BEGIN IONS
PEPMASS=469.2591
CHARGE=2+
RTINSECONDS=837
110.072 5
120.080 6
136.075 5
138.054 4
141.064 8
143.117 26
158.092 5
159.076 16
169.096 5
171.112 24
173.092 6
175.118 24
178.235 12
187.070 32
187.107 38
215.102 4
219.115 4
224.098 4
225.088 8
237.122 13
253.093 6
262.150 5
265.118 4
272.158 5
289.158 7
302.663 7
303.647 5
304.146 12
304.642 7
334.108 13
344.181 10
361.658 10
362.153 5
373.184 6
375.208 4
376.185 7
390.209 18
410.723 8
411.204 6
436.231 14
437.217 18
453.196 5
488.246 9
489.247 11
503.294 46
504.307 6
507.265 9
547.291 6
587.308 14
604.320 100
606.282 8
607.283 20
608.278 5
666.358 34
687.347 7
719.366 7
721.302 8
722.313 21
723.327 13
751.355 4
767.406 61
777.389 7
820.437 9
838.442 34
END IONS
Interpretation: VATYLQSR
Conf.: 0.99
Next best: none
Modifications: none; Share of listed intensity explained: 36%; Backbone bonds with an ion: 7 of 7; Protein: Uncharacterized protein (I4F81_009605, A0ACC3CBE3); Location: 166-173; Order not fixed by the main ion series: none
Ion assignments:
136.075  imm. Y
143.117  a2
158.092  y1-NH3
171.112  b2
175.118  y1
262.150  y2
272.158  b3
373.184  y3-NH3
390.209  y3
410.723  y7-H2O 2+
411.204  y7-NH3 2+
503.294  y4
666.358  y5
767.406  y6
820.437  y7-H2O
838.442  y7

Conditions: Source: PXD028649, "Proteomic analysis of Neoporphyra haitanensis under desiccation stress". The sample is from Pyropia haitanensis. Recorded for this sample: material: thalli; treatment: desiccation to 5% relative water content. Enzyme used for proteolysis: trypsin. Fragmentation was carried out by HCD, with Orbitrap Fusion Lumos as the instrument.